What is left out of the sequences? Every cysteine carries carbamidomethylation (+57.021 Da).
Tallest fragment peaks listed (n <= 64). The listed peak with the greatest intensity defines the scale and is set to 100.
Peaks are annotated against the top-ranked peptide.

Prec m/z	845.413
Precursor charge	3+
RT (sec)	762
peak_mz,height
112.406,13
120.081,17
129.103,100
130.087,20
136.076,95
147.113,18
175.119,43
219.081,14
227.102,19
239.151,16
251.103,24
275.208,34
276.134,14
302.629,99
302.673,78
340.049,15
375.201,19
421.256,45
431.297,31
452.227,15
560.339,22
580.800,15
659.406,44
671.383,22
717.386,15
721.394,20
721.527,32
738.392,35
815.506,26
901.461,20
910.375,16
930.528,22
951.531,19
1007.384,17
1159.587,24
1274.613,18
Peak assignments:
y1 +K: 147.113
y2 +K: 275.208
y4 +GV: 431.297
y5 +E: 560.339
y6 +V: 659.406
y8 +GV: 815.506
y9 +D: 930.528
y12 +GGD: 1159.587
y13 +D: 1274.613
b6: 738.392
b7 +Y: 901.461
y1-H2O: 129.103
y1-NH3: 130.087
b2-NH3: 239.151
b2-NH3^2+: 120.081
imm Y: 136.076
Putative peptide: VRFTAYYGGTGSDGGDDGVVEGVKK
How sure: high
Close rivals: none found
Formula: C110H168N30O39; Share of listed intensity explained: 49%; Backbone bonds with an ion: 11 of 24; From protein: Uncharacterized protein (LOC100827723, I1IQE0); Protein positions: 99-123; Species: Brachypodium distachyon; Order not shown by the fragments: V1-Y6, G8-S12, G14-D16, G18-V19, G22-V23

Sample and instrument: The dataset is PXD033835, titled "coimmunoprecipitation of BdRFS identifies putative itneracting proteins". This one is from Brachypodium distachyon. Digestion of the proteins employed trypsin. Setup: Q Exactive HF, HCD.